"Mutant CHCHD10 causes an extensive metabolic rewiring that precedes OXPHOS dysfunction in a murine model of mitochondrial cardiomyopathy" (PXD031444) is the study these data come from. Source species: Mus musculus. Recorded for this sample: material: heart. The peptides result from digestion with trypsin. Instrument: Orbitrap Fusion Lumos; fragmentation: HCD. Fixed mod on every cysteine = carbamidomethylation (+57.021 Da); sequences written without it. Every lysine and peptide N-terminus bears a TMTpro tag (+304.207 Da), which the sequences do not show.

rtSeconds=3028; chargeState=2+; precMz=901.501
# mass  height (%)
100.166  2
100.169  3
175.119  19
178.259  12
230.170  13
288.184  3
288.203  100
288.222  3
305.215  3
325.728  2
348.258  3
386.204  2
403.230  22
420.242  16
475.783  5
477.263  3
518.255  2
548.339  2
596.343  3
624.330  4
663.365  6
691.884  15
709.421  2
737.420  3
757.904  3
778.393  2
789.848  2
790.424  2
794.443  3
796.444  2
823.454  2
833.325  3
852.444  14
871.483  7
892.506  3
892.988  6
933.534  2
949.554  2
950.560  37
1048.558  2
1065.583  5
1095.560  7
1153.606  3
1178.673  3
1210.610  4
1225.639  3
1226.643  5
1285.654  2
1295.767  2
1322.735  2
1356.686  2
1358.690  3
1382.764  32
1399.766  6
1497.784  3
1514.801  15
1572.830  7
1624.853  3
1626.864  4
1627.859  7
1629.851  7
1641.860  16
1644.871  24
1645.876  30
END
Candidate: DGFIDKN(deam)DLR, probability 99%
PTMs: deamidation on N7 | Formula: C67[13C]14H130N16[15N]4O25 | Calculated mass: 1800.9867 Da | Cleavages seen: 9 of 9 | Source protein: Myosin regulatory light chain 2, ventricular/cardiac muscle isoform (Myl2, P51667) | Position in protein: 41-50 | Species: Mus musculus | Stretches of unproven order: none
Peaks accounted for:
* 288.20 = y2
* 950.56 = y5
* 1382.76 = y9
* 403.23 = y3
* 175.12 = y1
* 420.24 = b1
* 691.88 = y9²⁺
* 1514.80 = b8
* 852.44 = b5
* 892.99 = precursor-NH3²⁺
* 663.37 = y8²⁺
* 1399.77 = b7
* 1065.58 = y6
* 475.78 = y5²⁺
* 624.33 = b3
* 305.22 = whole tag
* 737.42 = b4
* 477.26 = b2
* 892.51 = precursor-H2O²⁺
* 596.34 = a3
* 757.90 = b8²⁺
* 1178.67 = y7
* 1497.78 = b8-NH3
* 548.34 = internal DK
* 933.53 = y5-NH3
* 518.26 = y4
* 1048.56 = y6-NH3
* 778.39 = internal DKN(deam)D
* 709.42 = a4
* 386.20 = y3-NH3